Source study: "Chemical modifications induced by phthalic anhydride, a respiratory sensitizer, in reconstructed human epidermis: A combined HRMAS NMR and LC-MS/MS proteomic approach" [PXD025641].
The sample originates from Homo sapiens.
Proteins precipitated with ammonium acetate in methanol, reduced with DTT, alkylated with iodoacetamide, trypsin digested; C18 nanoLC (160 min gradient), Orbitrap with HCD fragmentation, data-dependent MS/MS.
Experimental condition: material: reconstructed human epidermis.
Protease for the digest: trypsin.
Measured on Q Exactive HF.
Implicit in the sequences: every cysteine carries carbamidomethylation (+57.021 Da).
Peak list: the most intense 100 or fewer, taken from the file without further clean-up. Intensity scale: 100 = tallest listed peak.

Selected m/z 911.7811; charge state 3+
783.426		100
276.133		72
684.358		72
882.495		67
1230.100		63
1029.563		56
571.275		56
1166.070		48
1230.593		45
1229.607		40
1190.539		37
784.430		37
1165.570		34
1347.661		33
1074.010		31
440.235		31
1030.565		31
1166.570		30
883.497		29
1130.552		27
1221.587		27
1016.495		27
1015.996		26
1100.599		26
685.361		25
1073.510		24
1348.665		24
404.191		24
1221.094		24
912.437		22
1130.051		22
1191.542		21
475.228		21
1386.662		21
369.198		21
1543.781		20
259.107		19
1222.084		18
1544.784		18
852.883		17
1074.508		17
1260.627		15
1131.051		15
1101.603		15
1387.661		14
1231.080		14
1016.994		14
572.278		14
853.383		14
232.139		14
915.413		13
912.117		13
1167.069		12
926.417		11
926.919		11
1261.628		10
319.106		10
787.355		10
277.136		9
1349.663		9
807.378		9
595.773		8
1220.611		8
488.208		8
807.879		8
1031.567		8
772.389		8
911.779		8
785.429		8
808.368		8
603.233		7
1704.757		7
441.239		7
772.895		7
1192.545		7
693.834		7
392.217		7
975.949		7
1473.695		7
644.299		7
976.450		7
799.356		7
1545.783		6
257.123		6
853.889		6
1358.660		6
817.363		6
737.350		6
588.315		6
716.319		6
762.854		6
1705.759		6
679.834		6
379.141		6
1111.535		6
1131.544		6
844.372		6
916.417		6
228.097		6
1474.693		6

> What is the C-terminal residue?
Arginine, i.e. R.

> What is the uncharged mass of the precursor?
From (m/z − 1.00728) × 3 we get 2732.321 Da.

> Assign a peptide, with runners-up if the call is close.
FQQAIDSREDPVSCAFVVLMAHGR
Confidence: 99%

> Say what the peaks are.
783.426	y7
276.133	b2
684.358	y6
882.495	y8
1230.100	y22 2+ 13C
1029.563	y9
571.275	y5
1166.070	y21 2+ 13C
1230.593	y22 2+ 13C2
1229.607	y22 2+
1190.539	b10
784.430	y7 13C
1165.570	y21 2+
1347.661	y12
1074.010	y19 2+ 13C
440.235	y4
1030.565	y9 13C
1166.570	y21 2+ 13C2
883.497	y8 13C
1130.552	y20 2+ 13C
1221.587	y22-NH3 2+ 13C
1016.495	y18 2+ 13C
1015.996	y18 2+
1100.599	y10
685.361	y6 13C
1073.510	y19 2+
1348.665	y12 13C
404.191	b3
1221.094	y22-NH3 2+
1130.051	y20 2+
1191.542	b10 13C
475.228	b4
1386.662	b12
369.198	y3
1543.781	y14
259.107	b2-NH3
1222.084	y22-NH3 2+ 13C2
1544.784	y14 13C
852.883	b15 2+
1074.508	y19 2+ 13C2
1260.627	y11
1131.051	y20 2+ 13C2
1101.603	y10 13C
1387.661	b12 13C
1016.994	y18 2+ 13C2
572.278	y5 13C
853.383	b15 2+ 13C
232.139	y2
912.117	precursor 3+ 13C
1167.069	y21 2+ 13C3
926.417	b16 2+
926.919	b16 2+ 13C
1261.628	y11 13C
319.106	internal SCA
277.136	b2 13C
1349.663	y12 13C2
595.773	b10 2+
488.208	internal DSRE
1031.567	y9 13C2
772.389	y14 2+
911.779	precursor 3+
785.429	y7 13C2
1704.757	b15
441.239	y4 13C
772.895	y14 2+ 13C
1192.545	b10 13C2
693.834	b12 2+
392.217	y7 2+
975.949	b17 2+
1473.695	b13
644.299	b11 2+
976.450	b17 2+ 13C
1545.783	y14 13C2
257.123	internal QQ
853.889	b15 2+ 13C2
1358.660	a12
817.363	b14 2+
737.350	b13 2+
588.315	b5
1705.759	b15 13C
379.141	internal CAF
1131.544	y20 2+ 13C3
844.372	b15-NH3 2+
1474.693	b13 13C

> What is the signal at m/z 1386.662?
m/z 1386.662 represents b12, namely the first 12 residues (FQQAIDSREDPV), charge 1+.

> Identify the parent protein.
Caspase-14 (CASP14, P31944), residues 68 to 91.

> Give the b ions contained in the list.
b2, b3, b4, b5, b10, b11, b12, b13, b14, b15, b16 and b17.